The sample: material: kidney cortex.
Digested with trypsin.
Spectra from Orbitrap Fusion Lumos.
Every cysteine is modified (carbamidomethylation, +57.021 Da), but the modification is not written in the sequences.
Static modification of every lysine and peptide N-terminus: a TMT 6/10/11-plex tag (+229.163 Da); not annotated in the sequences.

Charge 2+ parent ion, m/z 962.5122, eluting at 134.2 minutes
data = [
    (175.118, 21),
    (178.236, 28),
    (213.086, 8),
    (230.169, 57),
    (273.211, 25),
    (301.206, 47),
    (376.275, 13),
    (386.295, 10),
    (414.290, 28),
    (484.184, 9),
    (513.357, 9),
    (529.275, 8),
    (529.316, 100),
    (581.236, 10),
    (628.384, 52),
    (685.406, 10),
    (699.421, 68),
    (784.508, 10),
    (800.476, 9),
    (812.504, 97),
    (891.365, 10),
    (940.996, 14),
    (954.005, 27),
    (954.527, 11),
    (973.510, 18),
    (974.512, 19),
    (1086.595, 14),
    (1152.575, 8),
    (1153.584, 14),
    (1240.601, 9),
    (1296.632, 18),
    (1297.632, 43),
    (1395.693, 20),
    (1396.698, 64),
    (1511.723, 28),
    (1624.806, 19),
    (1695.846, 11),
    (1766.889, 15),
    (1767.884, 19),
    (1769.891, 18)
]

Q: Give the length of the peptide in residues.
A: The peptide is 17 residues long.

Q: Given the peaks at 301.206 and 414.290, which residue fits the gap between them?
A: It works out to 113.084, which fits leucine or isoleucine (L/I) (residue mass 113.084).

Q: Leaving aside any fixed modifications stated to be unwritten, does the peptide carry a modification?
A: None.

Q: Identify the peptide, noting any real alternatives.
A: ALDVGSGSGILTACFAR (prob. 99%)

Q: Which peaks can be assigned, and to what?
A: 175.118 = y1 +R | 1152.575 = y11 | 1296.632 = y13 +GS | 1395.693 = y14 +V | 301.206 = b1 +A | 414.290 = b2 +L | 529.316 = b3 +D | 628.384 = b4 +V | 685.406 = b5 +G | 973.510 = b9 | 1086.595 = b10 +I | 273.211 = a1 | 386.295 = a2 | 230.169 = intact tag | 974.512 = b9 M+1

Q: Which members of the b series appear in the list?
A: b1, b2, b3, b4, b5, b9 and b10.

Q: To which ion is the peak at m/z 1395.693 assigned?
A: At m/z 1395.693: y14, corresponding to the last 14 residues (VGSGSGILTACFAR), charge 1+.

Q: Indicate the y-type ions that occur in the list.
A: y1, y11, y13 and y14.